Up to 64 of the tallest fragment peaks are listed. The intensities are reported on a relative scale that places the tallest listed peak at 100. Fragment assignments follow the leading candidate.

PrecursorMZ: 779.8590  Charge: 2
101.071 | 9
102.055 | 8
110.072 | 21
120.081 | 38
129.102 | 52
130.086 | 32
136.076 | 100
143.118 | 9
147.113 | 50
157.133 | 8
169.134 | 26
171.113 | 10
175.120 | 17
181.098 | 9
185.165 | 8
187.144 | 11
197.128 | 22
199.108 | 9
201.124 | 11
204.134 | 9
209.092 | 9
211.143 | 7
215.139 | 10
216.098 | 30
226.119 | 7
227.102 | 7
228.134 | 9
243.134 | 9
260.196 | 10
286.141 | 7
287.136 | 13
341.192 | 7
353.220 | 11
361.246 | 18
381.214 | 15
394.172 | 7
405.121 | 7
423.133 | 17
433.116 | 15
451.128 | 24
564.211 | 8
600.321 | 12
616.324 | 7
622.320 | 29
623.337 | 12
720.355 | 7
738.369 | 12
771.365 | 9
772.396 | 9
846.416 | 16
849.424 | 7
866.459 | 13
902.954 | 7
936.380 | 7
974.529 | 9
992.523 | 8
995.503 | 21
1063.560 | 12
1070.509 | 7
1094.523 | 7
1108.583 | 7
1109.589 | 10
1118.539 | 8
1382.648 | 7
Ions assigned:
147.113,y1
260.196,y2
361.246,y3
623.337,y5
738.369,y6
866.459,y7
995.503,y8
1108.583,y9
451.128,b4
564.211,b5
936.380,b8
129.102,y1-18
130.086,y1-17
720.355,y6-18
849.424,y7-17
433.116,b4-18
423.133,a4
187.144,int TL-28
197.128,int TL-18
215.139,int TL
243.134,int LE
102.055,imm E
120.081,imm F
136.076,imm Y
1109.589,y9 isotope
Peptide call: C(+39.99)GSYLEKDFDTLK 0.70
Precursor neutral mass: 1557.703 Da

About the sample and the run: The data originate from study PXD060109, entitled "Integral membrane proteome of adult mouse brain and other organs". This sample is of Mus musculus origin. Recorded for this sample: genotype: wild type; material: skeletal muscle; extract: integral membrane fraction (carbonate-extracted); time: adult. The sample was digested using trypsin.